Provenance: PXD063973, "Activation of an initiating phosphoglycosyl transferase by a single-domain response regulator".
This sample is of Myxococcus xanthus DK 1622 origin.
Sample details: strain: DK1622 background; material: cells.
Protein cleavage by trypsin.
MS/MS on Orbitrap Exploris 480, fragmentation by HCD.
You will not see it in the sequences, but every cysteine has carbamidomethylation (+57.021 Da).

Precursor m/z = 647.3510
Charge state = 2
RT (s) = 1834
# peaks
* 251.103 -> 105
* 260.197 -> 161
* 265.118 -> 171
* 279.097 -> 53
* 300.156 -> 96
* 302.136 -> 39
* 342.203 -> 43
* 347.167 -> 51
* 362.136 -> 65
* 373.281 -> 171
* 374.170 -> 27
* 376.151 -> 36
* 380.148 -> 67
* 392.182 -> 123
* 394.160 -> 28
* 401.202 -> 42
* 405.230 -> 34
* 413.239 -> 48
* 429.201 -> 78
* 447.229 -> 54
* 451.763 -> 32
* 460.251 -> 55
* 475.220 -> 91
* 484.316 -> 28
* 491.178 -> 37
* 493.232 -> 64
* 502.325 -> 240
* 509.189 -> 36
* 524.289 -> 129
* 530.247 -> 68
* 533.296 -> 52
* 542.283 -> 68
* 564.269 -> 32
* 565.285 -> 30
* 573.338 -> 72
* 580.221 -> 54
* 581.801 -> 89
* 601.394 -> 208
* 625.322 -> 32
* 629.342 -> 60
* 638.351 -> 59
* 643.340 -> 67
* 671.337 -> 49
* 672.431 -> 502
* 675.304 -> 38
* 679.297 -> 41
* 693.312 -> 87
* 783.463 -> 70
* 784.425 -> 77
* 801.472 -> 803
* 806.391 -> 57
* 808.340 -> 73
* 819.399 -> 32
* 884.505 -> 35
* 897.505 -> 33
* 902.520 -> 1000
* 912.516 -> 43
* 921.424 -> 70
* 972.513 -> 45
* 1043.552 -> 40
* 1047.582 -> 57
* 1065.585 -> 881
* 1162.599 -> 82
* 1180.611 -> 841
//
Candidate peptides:
1. IDYTEAVEILK 0.99
Calculated mass: 1292.6864 Da | Precursor error: +0.8 ppm | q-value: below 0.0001 | Source protein: Asparagine--tRNA ligase (asnS, Q1DA04) | Organism: Myxococcus xanthus | Order not fixed by the main ion series: L10-K11
Explained peaks:
902.520  y_8
1065.585  y_9
1180.611  y_10
801.472  y_7
672.431  y_6
502.325  y_4
601.394  y_5
265.118  int YT
373.281  y_3
260.197  y_2
524.289  y_9-H2O²⁺
392.182  b_3
251.103  int DY-CO
300.156  int EAV
475.220  b_4-H2O
581.801  y_10-H2O²⁺
693.312  b_6
1162.599  y_10-H2O
429.201  int EAVE
783.463  y_7-H2O
921.424  b_8
380.148  int DYT
362.136  int DYT-H2O
493.232  b_4
638.351  prec-H2O²⁺
1047.582  y_9-H2O
279.097  int DY
533.296  y_9²⁺
413.239  int AVEI
342.203  int VEI
401.202  int TEAV
302.136  int TEA
675.304  b_6-H2O
376.151  int YTE-H2O
509.189  int DYTE
884.505  y_8-H2O
451.763  y_8²⁺
484.316  y_4-H2O
394.160  int YTE
374.170  b_3-H2O